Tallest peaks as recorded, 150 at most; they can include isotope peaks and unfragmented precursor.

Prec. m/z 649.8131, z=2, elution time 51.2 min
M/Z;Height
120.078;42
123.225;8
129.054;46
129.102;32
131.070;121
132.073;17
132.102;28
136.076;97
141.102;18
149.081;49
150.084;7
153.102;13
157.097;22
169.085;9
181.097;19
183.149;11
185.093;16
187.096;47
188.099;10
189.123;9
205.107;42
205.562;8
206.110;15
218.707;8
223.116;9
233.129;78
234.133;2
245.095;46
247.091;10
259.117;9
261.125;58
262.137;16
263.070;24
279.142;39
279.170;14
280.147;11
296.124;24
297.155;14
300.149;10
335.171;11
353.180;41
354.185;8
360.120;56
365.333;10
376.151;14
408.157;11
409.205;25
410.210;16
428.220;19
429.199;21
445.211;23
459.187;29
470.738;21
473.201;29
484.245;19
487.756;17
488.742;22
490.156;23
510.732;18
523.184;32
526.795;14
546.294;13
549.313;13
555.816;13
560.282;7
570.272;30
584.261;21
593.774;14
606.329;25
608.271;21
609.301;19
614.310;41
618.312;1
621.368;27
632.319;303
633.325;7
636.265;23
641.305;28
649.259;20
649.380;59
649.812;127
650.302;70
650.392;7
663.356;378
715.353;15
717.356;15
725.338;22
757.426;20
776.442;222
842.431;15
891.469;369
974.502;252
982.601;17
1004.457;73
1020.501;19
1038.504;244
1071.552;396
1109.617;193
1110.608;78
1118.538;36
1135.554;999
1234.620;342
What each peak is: Imm-F 120.078, y1 132.102, Imm-Y 136.076, a2 233.129, a2 isotope 234.133, PM[Oxidation] internal 245.095, b2 261.125, M[Oxidation]D internal 263.070, y2 279.170, PM[Oxidation]D internal 360.120, M[Oxidation]DL internal 376.151, b3 408.157, b4-CH4SO 459.187, b9^2+ 510.732, b4 523.184, y4 549.313, b10^2+ 584.261, y5 606.329, a5 608.271, b5 636.265, p-NH3^2+ 641.305, p^2+ 649.812, y6 663.356, y7 776.442, y8 891.469, y9-CH4SO 974.502, y9-H2O 1020.501, y9 1038.504, y10-CH4SO 1071.552, y10-NH3 1118.538, y10 1135.554
Sequences that fit:
#1 YPM[Oxidation]DLGGRNFL	99%
Mods: oxidation on M3
Molecular formula: C58H87N15O17S
Calculated monoisotopic mass: 1297.6125 Da
Intensity explained: 61%
Cleavages seen: 9 of 10
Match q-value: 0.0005
Protein: Derlin-1 (DERL1, Q9BUN8)
Residues: 190-200
Protein's organism: Homo sapiens
Neutral mass: 1297.612 Da

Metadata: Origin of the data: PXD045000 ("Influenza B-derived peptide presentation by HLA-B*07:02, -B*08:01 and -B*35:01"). Source organism: Homo sapiens. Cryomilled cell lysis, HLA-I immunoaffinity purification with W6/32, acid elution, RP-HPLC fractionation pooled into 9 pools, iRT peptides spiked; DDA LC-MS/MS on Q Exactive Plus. Keep in mind that nobody digested this sample with a protease before measuring it.